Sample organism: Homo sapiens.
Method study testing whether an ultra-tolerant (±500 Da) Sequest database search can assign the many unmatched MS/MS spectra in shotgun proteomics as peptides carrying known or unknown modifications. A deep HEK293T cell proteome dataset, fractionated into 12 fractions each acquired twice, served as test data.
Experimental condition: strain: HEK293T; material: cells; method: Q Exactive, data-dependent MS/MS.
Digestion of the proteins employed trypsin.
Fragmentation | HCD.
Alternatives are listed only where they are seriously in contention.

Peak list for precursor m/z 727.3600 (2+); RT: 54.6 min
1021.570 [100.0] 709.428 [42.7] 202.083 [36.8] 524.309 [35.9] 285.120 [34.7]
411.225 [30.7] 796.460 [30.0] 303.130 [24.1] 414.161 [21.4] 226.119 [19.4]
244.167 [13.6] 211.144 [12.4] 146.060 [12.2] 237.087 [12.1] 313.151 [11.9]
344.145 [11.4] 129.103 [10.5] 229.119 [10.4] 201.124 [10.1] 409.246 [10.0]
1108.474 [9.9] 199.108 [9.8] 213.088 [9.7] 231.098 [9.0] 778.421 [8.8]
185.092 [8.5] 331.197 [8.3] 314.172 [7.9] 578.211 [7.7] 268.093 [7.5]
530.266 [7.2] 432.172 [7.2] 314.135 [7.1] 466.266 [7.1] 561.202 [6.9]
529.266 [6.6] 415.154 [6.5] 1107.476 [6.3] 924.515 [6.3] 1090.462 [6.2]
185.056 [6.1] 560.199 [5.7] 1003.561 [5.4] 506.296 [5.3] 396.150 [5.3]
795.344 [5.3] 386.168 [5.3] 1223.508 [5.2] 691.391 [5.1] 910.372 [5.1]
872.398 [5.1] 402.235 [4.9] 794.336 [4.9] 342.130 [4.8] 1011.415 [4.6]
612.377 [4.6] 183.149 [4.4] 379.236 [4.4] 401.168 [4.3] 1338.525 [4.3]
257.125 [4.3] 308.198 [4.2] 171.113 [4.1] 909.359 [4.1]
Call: SNTEPQSPPIASPK isolated at M+1, 0.90
Mods: none
Molecular formula: C62H101N17O23
Theoretical neutral mass: 1451.7256 Da
Explained intensity: 60%
Bonds covered: 10 of 13
Source protein: TATA element modulatory factor (TMF1, P82094)
Protein positions: 66-79
Species: Homo sapiens
Measured neutral mass: 1452.705 Da (M+1 peak)
Residues the ladder does not order: S1-N2, P9-I10, P13-K14
Fragment annotation:
y1-18: 129.103
int. PI-28: 183.149
b2-17: 185.056
int. SP: 185.092
b2: 202.083
int. PI: 211.144
int. TE-18: 213.088
int. PQ: 226.119
int. TE: 231.098
y2: 244.167
b3-18: 285.120
b3: 303.130
int. PPI: 308.198
int. PQS: 313.151
y3-17: 314.172
y3: 331.197
int. PPIA: 379.236
y4: 402.235
b4-18: 414.161
b4: 432.172
int. PPIAS: 466.266
y6: 612.377
y7: 709.428
y8: 796.460
y9: 924.515
y10-18: 1003.561
y10: 1021.570